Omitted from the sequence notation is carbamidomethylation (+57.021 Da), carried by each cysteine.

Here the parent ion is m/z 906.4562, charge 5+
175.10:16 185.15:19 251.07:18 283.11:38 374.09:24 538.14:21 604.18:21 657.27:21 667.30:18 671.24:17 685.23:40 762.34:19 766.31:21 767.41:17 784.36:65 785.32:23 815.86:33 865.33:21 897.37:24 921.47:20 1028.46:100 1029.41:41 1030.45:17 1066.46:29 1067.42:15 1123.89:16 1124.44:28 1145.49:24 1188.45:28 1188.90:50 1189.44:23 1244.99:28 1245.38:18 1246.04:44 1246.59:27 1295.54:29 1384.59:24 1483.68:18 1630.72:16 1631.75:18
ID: LHTDAFVPGQPFELQFLVLEN[Ammonia-loss]EYQVFVNNKPICQFAHR 20%; alternatively LHTDAFVPGQPFELQFLVLENEYQ[Ammonia-loss]VFVNNKPICQFAHR 15%
Observed mass: 4527.245 Da
Annotated peaks (top candidate):
* 175.10 = y1
* 251.07 = b2
* 538.14 = b5
* 657.27 = a6
* 667.30 = b6-H2O
* 685.23 = b6
* 766.31 = b7-H2O
* 784.36 = b7
* 785.32 = b7 isotope
* 815.86 = y13++
* 865.33 = y14++
* 1028.46 = y8
* 1029.41 = y8 isotope
* 1066.46 = b10
* 1067.42 = b10 isotope
* 1124.44 = y18++
* 1145.49 = b11-H2O
* 1188.90 = y19++
* 1244.99 = y20++
* 1246.04 = b22-H2O++ or b22-NH3++
* 1384.59 = y11
* 1483.68 = y12
* 1630.72 = y13
* 1631.75 = y13 isotope

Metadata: Proteins were digested with trypsin. These are HCD spectra. Fragments were measured at unit resolution, so match them within 0.5 m/z.